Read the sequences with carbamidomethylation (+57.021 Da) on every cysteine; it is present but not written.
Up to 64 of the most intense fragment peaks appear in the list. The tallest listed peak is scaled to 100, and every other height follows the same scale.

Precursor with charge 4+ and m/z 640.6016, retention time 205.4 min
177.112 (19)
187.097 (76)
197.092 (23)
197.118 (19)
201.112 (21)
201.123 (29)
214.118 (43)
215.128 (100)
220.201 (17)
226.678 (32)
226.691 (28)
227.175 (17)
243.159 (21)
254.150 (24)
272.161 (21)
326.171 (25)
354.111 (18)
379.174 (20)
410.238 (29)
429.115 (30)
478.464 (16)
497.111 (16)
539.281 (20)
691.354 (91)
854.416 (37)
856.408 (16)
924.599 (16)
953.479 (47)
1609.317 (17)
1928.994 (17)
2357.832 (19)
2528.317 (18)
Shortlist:
  VNPVEIGAESLASLLIVYPW[+3.9949]TQR - doubtful, 35%
Peak annotations: 691.35 is y5; 854.42 is y6; 953.48 is y7; 214.12 is b2; 410.24 is b4; 539.28 is b5; 197.09 is b2-NH3; 254.15 is internal-SLA-H2O; 272.16 is internal-SLA; 326.17 is internal-PVE

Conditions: The sample was taken from Rattus norvegicus. Peptides were generated by digestion with trypsin. Data acquired on Q Exactive HF-X.